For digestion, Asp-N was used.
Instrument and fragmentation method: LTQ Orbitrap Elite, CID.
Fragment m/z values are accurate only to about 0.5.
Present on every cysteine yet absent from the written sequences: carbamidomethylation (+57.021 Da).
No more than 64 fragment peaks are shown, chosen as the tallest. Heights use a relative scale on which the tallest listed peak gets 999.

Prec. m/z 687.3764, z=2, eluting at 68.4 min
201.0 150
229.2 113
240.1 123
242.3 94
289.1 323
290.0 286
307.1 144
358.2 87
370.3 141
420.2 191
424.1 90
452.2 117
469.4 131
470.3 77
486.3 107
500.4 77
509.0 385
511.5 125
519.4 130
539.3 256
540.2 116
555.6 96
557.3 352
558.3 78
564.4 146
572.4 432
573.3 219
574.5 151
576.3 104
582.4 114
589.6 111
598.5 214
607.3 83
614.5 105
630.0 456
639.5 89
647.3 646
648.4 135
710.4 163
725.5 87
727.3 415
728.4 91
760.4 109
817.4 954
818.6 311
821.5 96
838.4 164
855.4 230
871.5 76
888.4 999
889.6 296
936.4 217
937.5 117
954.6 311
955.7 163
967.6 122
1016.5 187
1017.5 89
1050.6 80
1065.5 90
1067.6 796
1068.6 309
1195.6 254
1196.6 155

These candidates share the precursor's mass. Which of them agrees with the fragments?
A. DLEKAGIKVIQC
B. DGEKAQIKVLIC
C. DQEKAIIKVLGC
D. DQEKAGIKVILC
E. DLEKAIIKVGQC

Option A. How many b and y ions does each candidate match? 22 for A, 3 for B, 5 for C, 4 for D and 14 for E.

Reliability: 99%
Identified fragments:
* 201.0 = a2
* 289.1 = y2-H2O
* 307.1 = y2
* 358.2 = b3
* 420.2 = y3
* 486.3 = b4
* 500.4 = y9-NH3++
* 509.0 = y9++
* 557.3 = b5
* 558.3 = b5 isotope
* 598.5 = b11++
* 630.0 = y11++
* 647.3 = y5
* 648.4 = y5 isotope
* 727.3 = b7
* 728.4 = b7 isotope
* 760.4 = y6
* 817.4 = y7
* 838.4 = b8-NH3
* 855.4 = b8
* 871.5 = y8-NH3
* 888.4 = y8
* 889.6 = y8 isotope
* 936.4 = b9-H2O
* 937.5 = b9-H2O isotope
* 954.6 = b9
* 955.7 = b9 isotope
* 1016.5 = y9
* 1017.5 = y9 isotope
* 1050.6 = b10-NH3
* 1067.6 = b10
* 1068.6 = b10 isotope
* 1195.6 = b11
* 1196.6 = b11 isotope